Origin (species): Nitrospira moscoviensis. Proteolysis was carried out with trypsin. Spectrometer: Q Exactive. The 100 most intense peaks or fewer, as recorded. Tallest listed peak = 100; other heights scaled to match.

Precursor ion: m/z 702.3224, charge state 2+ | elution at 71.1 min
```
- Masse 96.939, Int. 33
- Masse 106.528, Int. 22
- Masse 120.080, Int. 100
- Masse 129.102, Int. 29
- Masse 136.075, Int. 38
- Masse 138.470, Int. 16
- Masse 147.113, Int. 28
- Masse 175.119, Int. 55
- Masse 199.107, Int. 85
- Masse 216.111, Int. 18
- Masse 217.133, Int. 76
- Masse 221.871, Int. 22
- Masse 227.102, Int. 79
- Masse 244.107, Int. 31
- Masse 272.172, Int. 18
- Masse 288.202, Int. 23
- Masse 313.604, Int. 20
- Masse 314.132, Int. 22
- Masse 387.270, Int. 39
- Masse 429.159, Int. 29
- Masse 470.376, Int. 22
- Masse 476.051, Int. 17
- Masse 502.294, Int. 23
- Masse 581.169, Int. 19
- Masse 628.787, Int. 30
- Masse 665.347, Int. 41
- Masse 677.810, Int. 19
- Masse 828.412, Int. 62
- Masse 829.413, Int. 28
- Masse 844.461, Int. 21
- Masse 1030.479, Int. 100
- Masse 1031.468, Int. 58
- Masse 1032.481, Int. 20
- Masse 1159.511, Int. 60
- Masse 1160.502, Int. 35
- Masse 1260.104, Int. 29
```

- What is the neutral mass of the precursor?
  Neutral mass: 1402.630 Da; formula: (m/z − 1.00728) × 2.

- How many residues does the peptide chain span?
  Number of residues: 11.

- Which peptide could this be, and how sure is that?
  FPESDYYDVLR
Conf.: 0.99
Other candidates: none

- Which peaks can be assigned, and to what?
  * 175.119 = y1
* 288.202 = y2
* 387.270 = y3
* 502.294 = y4
* 665.347 = y5
* 828.412 = y6
* 1030.479 = y8
* 1159.511 = y9
* 628.787 = y10++
* 217.133 = a2
* 199.107 = internal-PE-CO
* 227.102 = internal-PE
* 314.132 = internal-PES
* 429.159 = internal-PESD
* 120.080 = immonium F
* 136.075 = immonium Y
* 829.413 = y6 13C

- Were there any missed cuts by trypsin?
  Count: 0.

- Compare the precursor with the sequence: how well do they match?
  Expected m/z 702.3275; deviation -7.3 ppm.

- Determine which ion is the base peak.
  m/z 120.080 = immonium F; the immonium ion of phenylalanine.